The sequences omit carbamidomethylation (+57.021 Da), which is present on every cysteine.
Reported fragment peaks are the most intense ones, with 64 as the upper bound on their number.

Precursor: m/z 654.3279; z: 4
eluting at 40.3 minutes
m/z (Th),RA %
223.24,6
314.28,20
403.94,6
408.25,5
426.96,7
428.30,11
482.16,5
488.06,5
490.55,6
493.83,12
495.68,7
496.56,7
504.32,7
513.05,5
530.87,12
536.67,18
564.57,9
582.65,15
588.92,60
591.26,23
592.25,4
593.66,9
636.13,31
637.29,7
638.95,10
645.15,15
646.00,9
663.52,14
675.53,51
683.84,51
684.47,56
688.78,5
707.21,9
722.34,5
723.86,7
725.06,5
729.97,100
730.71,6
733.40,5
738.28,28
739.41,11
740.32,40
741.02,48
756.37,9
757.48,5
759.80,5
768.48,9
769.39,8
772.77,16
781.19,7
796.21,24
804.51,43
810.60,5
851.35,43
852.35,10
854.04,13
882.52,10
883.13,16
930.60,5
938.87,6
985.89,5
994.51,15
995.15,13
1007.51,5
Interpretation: GELQYFIGVQLDGSDHVEPLQNR
Estimated confidence: 99%
Mods: none
Molecular formula: C115H176N32O38
Theoretical neutral mass: 2613.2823 Da
Mass error: +0.1 ppm
Matched intensity: 55%
Bonds covered: 10 of 22
Stretches of unproven order: G1-Q4, D12-V17, P19-R23
Fragment ions: {"729.97": "y19+++", "588.92": "y16+++", "675.53": "y18+++", "683.84": "y12++", "851.35": "b7", "804.51": "y14++", "740.32": "y13++", "738.28": "b6", "591.26": "b5", "314.28": "y5++", "536.67": "y14+++", "994.51": "b18++", "854.04": "y15++", "428.30": "b4 or y7++", "739.41": "b6 iso1", "852.35": "b7 iso1", "882.52": "y16++", "756.37": "y6", "938.87": "y17++", "1007.51": "b9", "757.48": "y6 iso1", "592.25": "b5 iso1"}

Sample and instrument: Sample origin: Arabidopsis thaliana. The sample: material: recombinant phototropin2 protein. Proteolysis was carried out with trypsin. Acquisition: CID on LTQ Orbitrap. Fragments were measured at unit resolution, so match them within 0.5 m/z.